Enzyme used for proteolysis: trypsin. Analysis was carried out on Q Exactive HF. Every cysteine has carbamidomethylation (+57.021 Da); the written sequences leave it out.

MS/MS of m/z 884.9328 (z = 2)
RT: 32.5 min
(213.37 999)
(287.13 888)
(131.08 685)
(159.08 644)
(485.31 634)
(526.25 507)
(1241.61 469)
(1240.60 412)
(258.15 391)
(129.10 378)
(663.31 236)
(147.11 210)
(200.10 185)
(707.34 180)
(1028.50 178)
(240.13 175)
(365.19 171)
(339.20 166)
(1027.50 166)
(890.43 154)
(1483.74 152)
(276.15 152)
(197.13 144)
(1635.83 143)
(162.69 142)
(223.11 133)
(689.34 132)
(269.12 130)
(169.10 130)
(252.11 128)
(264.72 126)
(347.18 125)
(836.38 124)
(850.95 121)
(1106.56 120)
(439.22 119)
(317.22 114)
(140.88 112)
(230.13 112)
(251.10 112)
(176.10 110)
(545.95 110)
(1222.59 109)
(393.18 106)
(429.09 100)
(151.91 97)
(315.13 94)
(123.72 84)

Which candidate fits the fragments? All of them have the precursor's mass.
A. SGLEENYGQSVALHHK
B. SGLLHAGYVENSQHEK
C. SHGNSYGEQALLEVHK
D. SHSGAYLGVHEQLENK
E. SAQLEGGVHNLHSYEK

Select E (SAQLEGGVHNLHSYEK). A count of matched b and y ions gives 2 for A, 3 for B, 1 for C, 1 for D and 11 for E.

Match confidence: 99%
Assignments: y1+ (147.11) | y2+ (276.15) | y3+ (439.22) | y4+ (526.25) | y5+ (663.31) | y7+ (890.43) | y8+ (1027.50) | y11+ (1240.60) | b2+ (159.08) | b3+ (287.13) | b11+ (1106.56) | y1-H2O+ (129.10) | y2-H2O+ (258.15) | y11-H2O+ (1222.59) | b3-H2O+ (269.12) | a2+ (131.08) | internal-AQ (200.10) | internal-SY-CO (223.11) | internal-SY (251.10) | internal-HN (252.11) | internal-HNL (365.19) | y8+ 13C (1028.50) | y11+ 13C (1241.61)